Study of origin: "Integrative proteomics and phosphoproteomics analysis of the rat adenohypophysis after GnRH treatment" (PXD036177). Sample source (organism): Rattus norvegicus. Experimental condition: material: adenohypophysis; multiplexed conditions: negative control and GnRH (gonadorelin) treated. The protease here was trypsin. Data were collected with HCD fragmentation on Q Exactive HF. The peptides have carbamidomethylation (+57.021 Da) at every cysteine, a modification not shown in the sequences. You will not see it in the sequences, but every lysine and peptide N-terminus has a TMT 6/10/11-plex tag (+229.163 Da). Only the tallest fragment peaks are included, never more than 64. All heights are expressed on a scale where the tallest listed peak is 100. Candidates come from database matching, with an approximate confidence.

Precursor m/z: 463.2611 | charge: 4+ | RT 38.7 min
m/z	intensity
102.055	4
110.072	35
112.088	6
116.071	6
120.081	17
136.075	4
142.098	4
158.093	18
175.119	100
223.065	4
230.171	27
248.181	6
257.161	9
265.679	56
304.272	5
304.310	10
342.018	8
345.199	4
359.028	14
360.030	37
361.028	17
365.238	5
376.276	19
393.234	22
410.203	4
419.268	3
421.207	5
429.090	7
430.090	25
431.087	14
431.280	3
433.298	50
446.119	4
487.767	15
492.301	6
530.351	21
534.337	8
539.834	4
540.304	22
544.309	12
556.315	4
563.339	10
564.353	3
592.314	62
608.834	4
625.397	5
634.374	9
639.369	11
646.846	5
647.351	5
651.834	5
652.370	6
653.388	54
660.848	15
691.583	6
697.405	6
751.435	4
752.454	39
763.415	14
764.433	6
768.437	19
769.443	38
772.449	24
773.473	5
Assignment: YVAAELGLDHPGK, carrying a sodium ion in place of a proton (+21.982 Da) at an undetermined site (prob. 90%)
Protein match: Uridine phosphorylase (Upp1, Q499V1); Residues: 73-85; Species: Rattus norvegicus; Precursor neutral mass: 1849.015 Da
Peak labels: 102.055 = immonium E, 110.072 = immonium H, 136.075 = immonium Y, 230.171 = cleaved tag, 265.679 = y3++, 365.238 = a1, 376.276 = y1, 393.234 = b1, 421.207 = internal-LGLD[+21.9819], 433.298 = y2, 487.767 = y7++, 492.301 = b2, 530.351 = y3, 544.309 = y8++, 563.339 = b3, 608.834 = y9++, 634.374 = b4, 651.834 = b10-H2O++, 660.848 = b10++, 763.415 = b5